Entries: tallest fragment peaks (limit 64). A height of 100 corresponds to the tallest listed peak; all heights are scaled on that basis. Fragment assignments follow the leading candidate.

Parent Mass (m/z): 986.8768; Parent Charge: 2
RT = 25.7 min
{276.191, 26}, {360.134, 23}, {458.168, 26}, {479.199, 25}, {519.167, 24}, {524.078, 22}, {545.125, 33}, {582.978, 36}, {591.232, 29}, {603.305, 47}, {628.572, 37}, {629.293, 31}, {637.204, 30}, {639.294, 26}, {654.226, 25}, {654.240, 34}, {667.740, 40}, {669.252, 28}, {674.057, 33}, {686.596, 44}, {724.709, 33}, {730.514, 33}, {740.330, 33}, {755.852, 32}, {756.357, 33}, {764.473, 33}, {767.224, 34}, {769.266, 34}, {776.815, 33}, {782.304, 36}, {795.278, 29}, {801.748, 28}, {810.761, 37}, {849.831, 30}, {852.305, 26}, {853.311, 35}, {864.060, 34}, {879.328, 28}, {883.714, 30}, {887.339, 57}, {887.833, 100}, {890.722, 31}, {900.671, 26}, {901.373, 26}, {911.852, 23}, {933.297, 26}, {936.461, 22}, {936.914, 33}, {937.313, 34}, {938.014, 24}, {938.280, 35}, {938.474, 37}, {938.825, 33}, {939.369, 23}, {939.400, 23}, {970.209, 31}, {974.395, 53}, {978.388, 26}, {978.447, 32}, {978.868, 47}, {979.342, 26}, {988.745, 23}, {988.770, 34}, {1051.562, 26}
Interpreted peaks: b3 360.134, y5 603.305, b5-NH3 637.204, b5 654.240, b6 769.266, b7-H2O 852.305, y13(2+) 887.339, y13(2+) 13C 887.833, y7 974.395
Proposed sequence: AQC(cam)YMDTEQY(ph)EEAVR
Probability: 75%
Lower-ranked matches: AQC(cam)YMDT(ph)EQYEEAVR 15%
The site of the modification is ambiguous.
Precursor neutral mass: 1971.739 Da

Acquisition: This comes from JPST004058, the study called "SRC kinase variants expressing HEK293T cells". Organism(s): Homo sapiens. The sample: strain: HEK293T; material: cell lysate; extract: TiO2 phosphopeptide enrichment. The sample was digested using trypsin.